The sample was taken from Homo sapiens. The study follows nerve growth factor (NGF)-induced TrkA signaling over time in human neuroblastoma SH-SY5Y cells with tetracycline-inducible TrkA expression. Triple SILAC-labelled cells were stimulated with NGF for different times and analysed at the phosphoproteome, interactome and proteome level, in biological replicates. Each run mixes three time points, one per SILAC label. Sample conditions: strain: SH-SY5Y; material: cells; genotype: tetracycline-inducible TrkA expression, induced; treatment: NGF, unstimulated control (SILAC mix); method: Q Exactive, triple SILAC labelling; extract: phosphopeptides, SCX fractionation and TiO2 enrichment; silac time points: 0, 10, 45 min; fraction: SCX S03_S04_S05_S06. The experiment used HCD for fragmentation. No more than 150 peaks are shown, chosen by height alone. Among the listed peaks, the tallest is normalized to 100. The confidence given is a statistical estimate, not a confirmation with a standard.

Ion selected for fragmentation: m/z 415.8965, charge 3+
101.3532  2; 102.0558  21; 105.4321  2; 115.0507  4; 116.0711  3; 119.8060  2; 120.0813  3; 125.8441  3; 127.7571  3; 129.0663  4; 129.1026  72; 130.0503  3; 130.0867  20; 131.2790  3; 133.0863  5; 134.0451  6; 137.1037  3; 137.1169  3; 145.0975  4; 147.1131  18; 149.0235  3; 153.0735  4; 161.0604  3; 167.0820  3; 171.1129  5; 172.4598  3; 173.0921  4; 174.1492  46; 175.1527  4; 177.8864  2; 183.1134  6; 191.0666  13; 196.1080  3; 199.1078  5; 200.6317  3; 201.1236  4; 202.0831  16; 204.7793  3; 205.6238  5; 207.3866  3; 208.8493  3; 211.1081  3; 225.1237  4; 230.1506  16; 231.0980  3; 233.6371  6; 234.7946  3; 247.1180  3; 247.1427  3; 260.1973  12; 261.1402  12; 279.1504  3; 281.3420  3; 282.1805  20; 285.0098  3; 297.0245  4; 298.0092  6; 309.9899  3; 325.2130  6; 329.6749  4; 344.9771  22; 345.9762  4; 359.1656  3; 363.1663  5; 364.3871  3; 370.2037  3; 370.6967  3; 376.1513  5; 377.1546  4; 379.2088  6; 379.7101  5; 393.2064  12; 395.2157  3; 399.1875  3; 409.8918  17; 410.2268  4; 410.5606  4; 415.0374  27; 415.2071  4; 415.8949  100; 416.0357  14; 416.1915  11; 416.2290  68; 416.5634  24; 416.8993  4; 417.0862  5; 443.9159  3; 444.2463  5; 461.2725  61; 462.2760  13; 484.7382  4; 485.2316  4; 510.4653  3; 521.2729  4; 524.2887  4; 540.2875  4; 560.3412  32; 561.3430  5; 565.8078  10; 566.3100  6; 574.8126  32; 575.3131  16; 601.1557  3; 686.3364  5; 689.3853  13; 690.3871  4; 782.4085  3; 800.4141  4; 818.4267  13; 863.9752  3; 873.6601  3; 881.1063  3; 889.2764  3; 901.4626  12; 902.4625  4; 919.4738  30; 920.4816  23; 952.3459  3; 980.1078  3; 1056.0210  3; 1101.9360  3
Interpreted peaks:
precursor^3: 415.8949
y1-18: 129.1026
precursor^3 M+1: 416.2290
y4: 461.2725
y10^2: 574.8126
y5: 560.3412
y8: 919.4738
precursor^3 M+2: 416.5634
y8 M+1: 920.4816
immonium E: 102.0558
y1-17: 130.0867
y1: 147.1131
precursor-18^3: 409.8918
y10^2 M+1: 575.3131
TK internal: 230.1506
SN internal: 202.0831
y6: 689.3853
y7: 818.4267
y4 M+1: 462.2760
b7^2: 393.2064
y8-18: 901.4626
y2: 260.1973
y10-18^2: 565.8078
y10-18^2 M+1: 566.3100
b4-18^2: 205.6238
y4-17: 444.2463
b6: 686.3364
y5 M+1: 561.3430
b2: 199.1078
a2: 171.1129
precursor-18^3 M+2: 410.5606
precursor^3 M+3: 416.8993
precursor-18^3 M+1: 410.2268
y6 M+1: 690.3871
b9-18^2: 484.7382
y8-18 M+1: 902.4625
b9-17^2: 485.2316
y7-18: 800.4141
y9^2: 524.2887
b5^2: 279.1504
TE internal: 231.0980
ID: PTKTEEVSNLK (confidence 0.99)
Modified residues: none; Elemental formula: C53H92N14O20; Precursor error: +5.2 ppm; Intensity explained: 64%; Backbone bonds with an ion: 9 of 10; Source protein: La-related protein 1 (LARP1, Q6PKG0); Residues: 529-539; Measured neutral mass: 1244.668 Da; Order not shown by the fragments: S8-N9